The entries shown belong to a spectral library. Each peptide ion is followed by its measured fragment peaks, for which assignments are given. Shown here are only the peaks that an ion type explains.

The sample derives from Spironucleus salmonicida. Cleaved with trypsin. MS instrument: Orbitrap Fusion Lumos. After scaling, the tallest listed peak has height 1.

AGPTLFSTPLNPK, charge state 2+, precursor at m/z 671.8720
-----
199.107	0.09 int PT
244.164	0.11 y2
309.154	0.11 b4-H2O
358.206	0.11 y3
422.239	0.45 b5-H2O
568.344	0.34 y5
756.423	0.49 y7
903.494	1.00 y8
1016.577	0.13 y9
-----
How sure: almost certain

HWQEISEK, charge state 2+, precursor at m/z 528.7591
-----
129.102	0.26 y1-H2O
130.086	0.19 y1-NH3
147.113	0.30 y1
159.092	0.16 imm W
258.108	0.04 int QE
258.145	0.23 y2-H2O
276.155	0.13 y2
296.150	0.63 a2
315.144	0.09 int WQ
324.145	0.60 b2
345.176	0.08 y3-H2O
353.181	0.08 int QEI-H2O
363.187	0.48 y3
371.192	0.04 int QEI
434.194	0.23 b3-H2O
444.185	0.20 int WQE
452.205	0.08 b3
458.224	0.03 int QEIS
476.271	0.24 y4
519.752	0.14 precursor-H2O++
581.246	0.48 b4
605.312	0.18 y5
666.334	0.07 a5
694.331	0.23 b5
716.349	0.22 y6-NH3
733.372	0.50 y6
763.349	0.21 b6-H2O
781.363	0.10 b6
892.399	0.12 b7-H2O
910.406	0.12 b7
919.451	1.00 y7
-----
How sure: almost certain

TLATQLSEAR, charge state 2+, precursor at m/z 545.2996
-----
173.092	0.01 int AT
175.118	0.02 y1
187.144	0.47 a2
197.128	0.01 b2-H2O
215.138	0.19 b2
230.113	0.02 int TQ
246.155	0.09 y2
286.175	0.06 b3
301.150	0.01 int ATQ
375.198	0.01 y3
429.226	0.05 y8-H2O++
462.230	0.15 y4
497.271	0.01 b5-H2O
536.294	0.02 precursor-H2O++
575.313	0.28 y5
685.359	0.01 y6-H2O
686.350	0.04 y6-NH3
703.371	0.23 y6
786.414	0.01 y7-H2O
804.418	0.38 y7
857.446	0.10 y8-H2O
875.455	1.00 y8
-----
How sure: almost certain

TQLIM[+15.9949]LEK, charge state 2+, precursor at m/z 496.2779
-----
129.102	0.19 y1-H2O
130.086	0.07 y1-NH3
147.112	0.18 y1
212.102	0.07 b2-H2O
230.113	0.84 b2
258.144	0.08 y2-H2O
261.126	0.06 int IM[+15.9949]
276.154	0.06 y2
343.196	0.07 b3
374.210	0.38 int LIM[+15.9949]
389.238	0.16 y3
390.165	0.07 int M[+15.9949]LE
436.748	0.19 y7-H2O++
472.274	0.21 y4-CH4SO
536.272	0.36 y4
585.356	0.36 y5-CH4SO
649.356	0.42 y5
698.442	0.84 y6-CH4SO
762.440	1.00 y6
873.473	0.06 y7-NH3
-----
How sure: almost certain